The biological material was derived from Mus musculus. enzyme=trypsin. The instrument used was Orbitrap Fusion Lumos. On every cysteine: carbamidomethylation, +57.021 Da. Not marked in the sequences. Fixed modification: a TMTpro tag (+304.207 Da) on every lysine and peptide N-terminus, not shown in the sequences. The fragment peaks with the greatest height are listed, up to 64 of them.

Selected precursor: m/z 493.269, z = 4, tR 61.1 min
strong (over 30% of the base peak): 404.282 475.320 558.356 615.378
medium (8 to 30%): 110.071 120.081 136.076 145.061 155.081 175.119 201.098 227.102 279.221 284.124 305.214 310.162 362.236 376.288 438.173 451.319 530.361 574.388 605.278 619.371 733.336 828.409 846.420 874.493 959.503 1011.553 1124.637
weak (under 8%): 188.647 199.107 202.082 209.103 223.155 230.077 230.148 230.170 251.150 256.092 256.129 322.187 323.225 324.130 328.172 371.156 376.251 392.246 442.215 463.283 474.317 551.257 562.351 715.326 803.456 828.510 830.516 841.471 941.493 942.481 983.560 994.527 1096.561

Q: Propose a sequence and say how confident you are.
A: VAVNDAHLLQYNH[Oxidation]R (prob. 0.90)

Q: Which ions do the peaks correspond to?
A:
y1	175.119
y2	328.172
y3	442.215
y4	605.278
y5	733.336
y6	846.420
y7	959.503
y8	1096.561
b1	404.282
b2	475.320
b3	574.388
b5	803.456
b6	874.493
b7	1011.553
b8	1124.637
y2-H2O	310.162
y7-NH3	942.481
b7-NH3	994.527
a1	376.288
a7	983.560
int. ND-CO	202.082
int. AH	209.103
int. HL-CO	223.155
int. ND	230.077
int. HL	251.150
int. AHL	322.187
int. DAH	324.130
int. NDAH	438.173
imm. H	110.071
imm. Y	136.076
tag ion	305.214

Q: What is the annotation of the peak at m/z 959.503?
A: m/z 959.503 is y7: the last 7 residues (LLQYNHR), charge 1+.

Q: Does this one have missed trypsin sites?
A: There are none.

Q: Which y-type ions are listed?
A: y1, y2, y3, y4, y5, y6, y7 and y8.